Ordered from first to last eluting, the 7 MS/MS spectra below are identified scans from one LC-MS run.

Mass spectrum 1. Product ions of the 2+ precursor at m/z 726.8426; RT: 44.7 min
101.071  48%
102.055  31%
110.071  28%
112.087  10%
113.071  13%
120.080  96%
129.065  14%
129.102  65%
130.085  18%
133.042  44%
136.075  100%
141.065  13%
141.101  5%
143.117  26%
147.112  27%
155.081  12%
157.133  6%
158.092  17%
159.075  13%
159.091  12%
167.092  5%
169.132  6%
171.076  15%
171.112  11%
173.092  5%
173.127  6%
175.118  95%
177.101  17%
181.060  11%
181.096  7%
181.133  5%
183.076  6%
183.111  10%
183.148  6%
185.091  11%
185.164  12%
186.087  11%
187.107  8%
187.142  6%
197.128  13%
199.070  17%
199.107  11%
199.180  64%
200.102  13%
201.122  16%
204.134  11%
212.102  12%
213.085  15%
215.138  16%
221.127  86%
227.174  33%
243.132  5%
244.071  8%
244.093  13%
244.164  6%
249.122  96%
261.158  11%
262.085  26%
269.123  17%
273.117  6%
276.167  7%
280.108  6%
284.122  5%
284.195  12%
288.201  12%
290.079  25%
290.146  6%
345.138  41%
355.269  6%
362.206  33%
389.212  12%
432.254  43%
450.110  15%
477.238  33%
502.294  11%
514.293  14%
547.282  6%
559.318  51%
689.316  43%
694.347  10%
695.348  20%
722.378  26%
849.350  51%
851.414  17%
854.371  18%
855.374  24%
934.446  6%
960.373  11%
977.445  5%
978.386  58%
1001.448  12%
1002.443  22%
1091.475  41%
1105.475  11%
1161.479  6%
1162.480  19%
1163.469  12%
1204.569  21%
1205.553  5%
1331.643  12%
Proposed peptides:
1) TFLLEC[Carbamidomethyl]PDQSSR (prob. 99%)
Organism: Phaeodactylum tricornutum; Measured neutral mass: 1451.671 Da
Fragment matches: {"y1": 175.118, "y4": 477.238, "y6": 689.316, "y7": 849.350, "y8": 978.386, "y9": 1091.475, "y10": 1204.569, "b2": 249.122, "b3": 362.206, "y1-NH3": 158.092, "y8-H2O": 960.373, "a2": 221.127, "imm Q": 101.071, "imm E": 102.055, "imm R-NH3": 112.087, "imm F": 120.080, "imm C(cam)": 133.042}
Likely also present: C[Carbamidomethyl]EC[Carbamidomethyl]FC[Carbamidomethyl]FDGVTR [z=2] - y2 276.167, b2 290.079, y4 432.254, b3 450.110, y5 547.282, y6 694.347, y8 1001.448, y9 1161.479

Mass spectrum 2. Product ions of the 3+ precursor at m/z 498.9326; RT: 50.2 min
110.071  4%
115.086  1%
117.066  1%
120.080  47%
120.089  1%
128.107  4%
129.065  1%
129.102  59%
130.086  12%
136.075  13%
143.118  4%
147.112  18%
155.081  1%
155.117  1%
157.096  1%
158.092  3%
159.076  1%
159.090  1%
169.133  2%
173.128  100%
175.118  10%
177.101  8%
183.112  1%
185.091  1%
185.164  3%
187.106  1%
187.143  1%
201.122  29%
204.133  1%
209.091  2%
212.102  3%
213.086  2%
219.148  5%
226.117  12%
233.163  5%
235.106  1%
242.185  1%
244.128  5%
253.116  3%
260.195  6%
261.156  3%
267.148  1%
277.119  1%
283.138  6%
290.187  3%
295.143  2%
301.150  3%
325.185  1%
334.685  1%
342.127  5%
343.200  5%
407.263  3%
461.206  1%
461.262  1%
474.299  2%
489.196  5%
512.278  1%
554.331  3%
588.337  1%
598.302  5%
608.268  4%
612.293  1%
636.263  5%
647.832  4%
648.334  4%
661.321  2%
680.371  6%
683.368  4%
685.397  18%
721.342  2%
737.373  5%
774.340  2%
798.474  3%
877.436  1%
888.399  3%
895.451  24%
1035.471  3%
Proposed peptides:
1) SLVGDKPDEFFLK (prob. 99%)
Organism: Phaeodactylum tricornutum; Measured neutral mass: 1493.776 Da
Fragment matches: {"y1": 147.112, "y2": 260.195, "y3": 407.263, "y3 2+": 204.133, "y4": 554.331, "y5": 683.368, "y7": 895.451, "y8 2+": 512.278, "y10 2+": 598.302, "y11 2+": 647.832, "b2": 201.122, "y1-H2O": 129.102, "y1-NH3": 130.086, "y2-H2O": 242.185, "y7-H2O": 877.436, "b2-H2O": 183.112, "a2": 173.128, "VG internal": 157.096, "PD-CO internal": 185.091, "PD internal": 213.086, "DK internal": 244.128, "FF-CO internal": 267.148, "EF internal": 277.119, "FF internal": 295.143, "GDK internal": 301.150, "PDE internal": 342.127, "PDEF internal": 489.196, "PDEFF internal": 636.263, "imm F": 120.080, "y11 2+ 13C": 648.334}

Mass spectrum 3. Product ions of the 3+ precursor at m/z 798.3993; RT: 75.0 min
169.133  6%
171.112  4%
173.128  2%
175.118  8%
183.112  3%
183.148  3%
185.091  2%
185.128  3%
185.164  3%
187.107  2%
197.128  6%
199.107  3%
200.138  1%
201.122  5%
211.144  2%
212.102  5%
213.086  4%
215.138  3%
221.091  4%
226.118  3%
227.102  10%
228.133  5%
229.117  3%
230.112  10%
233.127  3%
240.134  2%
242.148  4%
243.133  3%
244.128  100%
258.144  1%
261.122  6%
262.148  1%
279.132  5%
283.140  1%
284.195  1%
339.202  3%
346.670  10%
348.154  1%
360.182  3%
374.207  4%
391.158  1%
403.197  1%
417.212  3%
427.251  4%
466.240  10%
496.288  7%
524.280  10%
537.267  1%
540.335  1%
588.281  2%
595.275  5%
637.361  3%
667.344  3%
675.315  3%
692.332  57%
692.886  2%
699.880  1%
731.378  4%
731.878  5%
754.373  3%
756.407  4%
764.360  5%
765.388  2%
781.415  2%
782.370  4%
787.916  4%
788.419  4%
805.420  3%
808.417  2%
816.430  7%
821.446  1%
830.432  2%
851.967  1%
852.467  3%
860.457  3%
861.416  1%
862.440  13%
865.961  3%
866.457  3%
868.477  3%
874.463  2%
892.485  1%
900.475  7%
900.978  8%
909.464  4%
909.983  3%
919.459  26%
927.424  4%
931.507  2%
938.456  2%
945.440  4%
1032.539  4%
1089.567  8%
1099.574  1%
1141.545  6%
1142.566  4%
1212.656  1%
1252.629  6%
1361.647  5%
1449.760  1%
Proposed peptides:
1) YGTSPYIYPVYGLGGLPEGFSR (prob. 99%)
Organism: Phaeodactylum tricornutum; Measured neutral mass: 2392.176 Da
Fragment matches: {"y1": 175.118, "y2": 262.148, "y4": 466.240, "y5": 595.275, "y6": 692.332, "y6 2+": 346.670, "y7": 805.420, "y8": 862.440, "y9": 919.459, "y10": 1032.539, "y11": 1089.567, "y12": 1252.629, "b2": 221.091, "b7": 782.370, "b8": 945.440, "b10": 1141.545, "b12": 1361.647, "y6-NH3": 675.315, "y13-H2O 2+": 667.344, "b4-H2O": 391.158, "b7-H2O": 764.360, "b8-H2O": 927.424, "a7": 754.373, "GLG internal": 228.133, "SPY internal": 348.154, "PYI internal": 374.207, "PVYG internal": 417.212, "PYIY internal": 537.267}

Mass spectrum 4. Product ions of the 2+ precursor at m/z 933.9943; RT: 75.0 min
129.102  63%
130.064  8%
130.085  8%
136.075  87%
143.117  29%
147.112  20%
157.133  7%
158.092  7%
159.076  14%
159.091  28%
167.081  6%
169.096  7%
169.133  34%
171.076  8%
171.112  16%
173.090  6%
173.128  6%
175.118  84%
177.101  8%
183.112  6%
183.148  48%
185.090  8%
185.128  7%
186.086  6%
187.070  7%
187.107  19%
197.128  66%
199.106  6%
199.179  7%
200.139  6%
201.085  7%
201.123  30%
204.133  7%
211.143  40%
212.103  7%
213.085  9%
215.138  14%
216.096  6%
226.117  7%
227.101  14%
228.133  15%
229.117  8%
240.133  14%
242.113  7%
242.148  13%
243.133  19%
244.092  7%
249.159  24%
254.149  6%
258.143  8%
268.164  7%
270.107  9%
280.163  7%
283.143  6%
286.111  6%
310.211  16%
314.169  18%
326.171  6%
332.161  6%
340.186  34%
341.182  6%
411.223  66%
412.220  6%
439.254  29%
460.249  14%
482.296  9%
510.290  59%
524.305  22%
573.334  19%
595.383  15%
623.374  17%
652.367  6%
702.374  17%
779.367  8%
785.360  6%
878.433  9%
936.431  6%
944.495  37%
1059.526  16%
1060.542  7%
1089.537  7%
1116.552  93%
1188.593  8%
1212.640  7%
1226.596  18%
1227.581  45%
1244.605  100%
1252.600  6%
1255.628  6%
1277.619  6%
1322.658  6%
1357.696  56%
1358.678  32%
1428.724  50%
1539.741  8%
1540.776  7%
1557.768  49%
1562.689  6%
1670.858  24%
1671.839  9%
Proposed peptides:
1) VPIEAIQGDLEELGLDR (prob. 99%)
Organism: Phaeodactylum tricornutum; Measured neutral mass: 1865.974 Da
Fragment matches: {"y1": 175.118, "y4": 460.249, "y5": 573.334, "y6": 702.374, "y8": 944.495, "y9": 1059.526, "y10": 1116.552, "y11": 1244.605, "y12": 1357.696, "y13": 1428.724, "y14": 1557.768, "y15": 1670.858, "b2": 197.128, "b3": 310.211, "b4": 439.254, "b5": 510.290, "b6": 623.374, "y1-NH3": 158.092, "y11-H2O": 1226.596, "y11-NH3": 1227.581, "b12-NH3": 1277.619, "a2": 169.133, "a5": 482.296, "a6": 595.383, "LG-CO internal": 143.117, "AI-CO internal": 157.133, "LG internal": 171.112, "EA-CO internal": 173.090, "PI-CO internal": 183.148, "AI internal": 185.128, "QG internal": 186.086, "EA internal": 201.085, "DL-CO internal": 201.123, "PI internal": 211.143, "IE-CO internal": 215.138, "DL internal": 229.117, "IQ internal": 242.148, "IE internal": 243.133, "IEA internal": 314.169, "PIE internal": 340.186, "PIEA internal": 411.223, "PIEAI internal": 524.305, "PIEAIQ internal": 652.367}

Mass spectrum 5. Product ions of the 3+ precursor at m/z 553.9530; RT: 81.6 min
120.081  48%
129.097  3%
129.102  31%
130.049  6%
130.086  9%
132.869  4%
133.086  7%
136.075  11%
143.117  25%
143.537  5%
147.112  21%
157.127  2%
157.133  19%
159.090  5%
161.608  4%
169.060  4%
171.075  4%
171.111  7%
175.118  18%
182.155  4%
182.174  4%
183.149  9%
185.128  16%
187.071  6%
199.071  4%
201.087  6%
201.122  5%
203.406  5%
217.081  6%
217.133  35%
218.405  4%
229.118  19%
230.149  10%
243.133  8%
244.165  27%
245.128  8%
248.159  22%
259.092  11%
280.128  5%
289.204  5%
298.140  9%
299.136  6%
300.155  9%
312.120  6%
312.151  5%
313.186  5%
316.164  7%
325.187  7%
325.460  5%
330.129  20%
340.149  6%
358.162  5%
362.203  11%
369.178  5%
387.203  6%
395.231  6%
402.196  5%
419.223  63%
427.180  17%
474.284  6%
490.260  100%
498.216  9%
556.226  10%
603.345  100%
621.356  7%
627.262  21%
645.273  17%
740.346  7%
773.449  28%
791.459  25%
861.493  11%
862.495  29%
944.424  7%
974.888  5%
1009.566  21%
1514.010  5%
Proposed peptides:
1) ESVEEAIEGILAGNTK (prob. 99%)
Organism: Phaeodactylum tricornutum; Measured neutral mass: 1658.837 Da
Fragment matches: {"y1": 147.112, "y2": 248.159, "y3": 362.203, "y4": 419.223, "y5": 490.260, "y6": 603.345, "y8": 773.449, "b2": 217.081, "b6": 645.273, "b9": 944.424, "y1-H2O": 129.102, "y1-NH3": 130.086, "y2-H2O": 230.149, "y4-NH3": 402.196, "b2-H2O": 199.071, "b3-H2O": 298.140, "b4-H2O": 427.180, "b5-H2O": 556.226, "b6-H2O": 627.262, "b7-H2O": 740.346, "GI-CO internal": 143.117, "AI-CO internal": 157.133, "EG-H2O internal": 169.060, "GI internal": 171.111, "AI internal": 185.128, "EG internal": 187.071, "EA internal": 201.087, "VE-CO internal": 201.122, "VE internal": 229.118, "IE internal": 243.133, "EE internal": 259.092, "IEG internal": 300.155, "EEA-H2O internal": 312.120, "EEA internal": 330.129, "VEE-H2O internal": 340.149, "VEE internal": 358.162}

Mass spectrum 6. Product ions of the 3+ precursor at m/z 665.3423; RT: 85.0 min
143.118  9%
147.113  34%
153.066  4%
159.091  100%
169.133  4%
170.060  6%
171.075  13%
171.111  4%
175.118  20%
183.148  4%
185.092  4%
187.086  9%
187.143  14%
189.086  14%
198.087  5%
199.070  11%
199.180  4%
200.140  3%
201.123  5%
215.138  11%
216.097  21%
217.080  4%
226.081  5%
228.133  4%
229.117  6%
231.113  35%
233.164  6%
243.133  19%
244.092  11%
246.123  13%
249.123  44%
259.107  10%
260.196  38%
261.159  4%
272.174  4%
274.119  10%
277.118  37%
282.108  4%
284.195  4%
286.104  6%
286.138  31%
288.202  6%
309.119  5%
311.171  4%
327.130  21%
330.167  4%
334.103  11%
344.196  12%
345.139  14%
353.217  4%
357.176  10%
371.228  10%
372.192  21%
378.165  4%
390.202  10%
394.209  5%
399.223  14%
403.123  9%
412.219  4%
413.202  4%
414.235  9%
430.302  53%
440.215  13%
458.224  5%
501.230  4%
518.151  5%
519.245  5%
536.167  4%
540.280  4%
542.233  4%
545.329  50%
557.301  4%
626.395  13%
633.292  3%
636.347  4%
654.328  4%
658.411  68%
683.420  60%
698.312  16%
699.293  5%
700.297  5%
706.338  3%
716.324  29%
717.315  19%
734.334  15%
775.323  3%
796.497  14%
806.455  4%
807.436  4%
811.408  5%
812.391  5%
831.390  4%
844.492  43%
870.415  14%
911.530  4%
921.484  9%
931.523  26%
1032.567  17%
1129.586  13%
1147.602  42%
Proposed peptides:
1) EFIENTIDTSWLDGIIK (prob. 99%)
Organism: Phaeodactylum tricornutum; Measured neutral mass: 1993.005 Da
Fragment matches: {"y1": 147.113, "y2": 260.196, "y3 2+": 187.143, "y4": 430.302, "y5": 545.329, "y6": 658.411, "y7": 844.492, "y8": 931.523, "y9": 1032.567, "y10": 1147.602, "b2": 277.118, "b3": 390.202, "b4": 519.245, "b5": 633.292, "b6": 734.334, "y7-NH3 2+": 414.235, "y10-H2O": 1129.586, "b2-H2O": 259.107, "b3-H2O": 372.192, "b4-H2O": 501.230, "b6-H2O": 716.324, "b6-NH3": 717.315, "a2": 249.123, "a6": 706.338, "GI-CO internal": 143.118, "TS-H2O internal": 171.075, "GI internal": 171.111, "TS internal": 189.086, "NT-H2O internal": 198.087, "DT-H2O internal": 199.070, "ID-CO internal": 201.123, "TI internal": 215.138, "NT internal": 216.097, "DT internal": 217.080, "EN-H2O internal": 226.081, "ID internal": 229.117, "FI-CO internal": 233.164, "IE internal": 243.133, "EN internal": 244.092, "SW-CO internal": 246.123, "FI internal": 261.159, "SW internal": 274.119, "GII internal": 284.195, "LDG internal": 286.138, "ENT-H2O internal": 327.130, "TID internal": 330.167, "ENT internal": 345.139, "IEN internal": 357.176, "LDGI internal": 399.223, "IENT internal": 458.224, "imm W": 159.091}

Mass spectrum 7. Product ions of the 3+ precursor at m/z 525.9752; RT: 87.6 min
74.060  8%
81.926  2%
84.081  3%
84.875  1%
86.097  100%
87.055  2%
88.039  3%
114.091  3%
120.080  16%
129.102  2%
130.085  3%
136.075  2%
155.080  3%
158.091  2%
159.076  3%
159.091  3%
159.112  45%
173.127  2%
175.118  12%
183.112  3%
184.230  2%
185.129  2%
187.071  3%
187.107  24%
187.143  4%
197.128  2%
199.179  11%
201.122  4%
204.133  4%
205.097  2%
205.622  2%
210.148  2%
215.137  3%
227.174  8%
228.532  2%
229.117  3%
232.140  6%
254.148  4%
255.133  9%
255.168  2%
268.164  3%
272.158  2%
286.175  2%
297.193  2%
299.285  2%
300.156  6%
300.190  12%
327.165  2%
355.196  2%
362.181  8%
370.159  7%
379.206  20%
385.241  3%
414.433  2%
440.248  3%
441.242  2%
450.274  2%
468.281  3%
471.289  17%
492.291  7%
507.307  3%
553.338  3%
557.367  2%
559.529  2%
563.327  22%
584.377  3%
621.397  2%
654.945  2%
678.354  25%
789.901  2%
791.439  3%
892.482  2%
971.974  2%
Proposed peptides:
1) SVLISALTLDALFGR (prob. 99%)
Organism: Phaeodactylum tricornutum; Measured neutral mass: 1574.904 Da
Fragment matches: {"y1": 175.118, "y2": 232.140, "y3": 379.206, "y4": 492.291, "y5": 563.327, "y6": 678.354, "y7": 791.439, "y8": 892.482, "b2": 187.107, "b3": 300.190, "y1-NH3": 158.091, "y3-NH3": 362.181, "b6-H2O": 553.338, "a2": 159.112, "SA internal": 159.076, "IS-CO internal": 173.127, "IS-H2O internal": 183.112, "AL internal": 185.129, "DA internal": 187.071, "LT-CO internal": 187.143, "LT-H2O internal": 197.128, "LI-CO internal": 199.179, "IS internal": 201.122, "FG internal": 205.097, "LT internal": 215.137, "LI internal": 227.174, "LD internal": 229.117, "ISA-H2O internal": 254.148, "ALT-H2O internal": 268.164, "ISA internal": 272.158, "ALT internal": 286.175, "LDA internal": 300.156, "LISA internal": 385.241, "imm T": 74.060, "imm L/I": 86.097, "imm D": 88.039, "imm F": 120.080}

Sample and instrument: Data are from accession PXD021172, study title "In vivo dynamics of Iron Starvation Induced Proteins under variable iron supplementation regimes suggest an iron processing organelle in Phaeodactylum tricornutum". Taxon: Phaeodactylum tricornutum. The study follows the in vivo localisation of fluorescently tagged iron starvation induced proteins in the diatom Phaeodactylum tricornutum under different iron sources and iron status. A global proteomic analysis compared iron-deficient cells with iron-deficient cells exposed to the siderophore-analogue gallium-desferrichrome (Ga(III)-DFCH) to identify cellular responses to siderophores. Enzyme: trypsin. Instrument | Q Exactive Plus.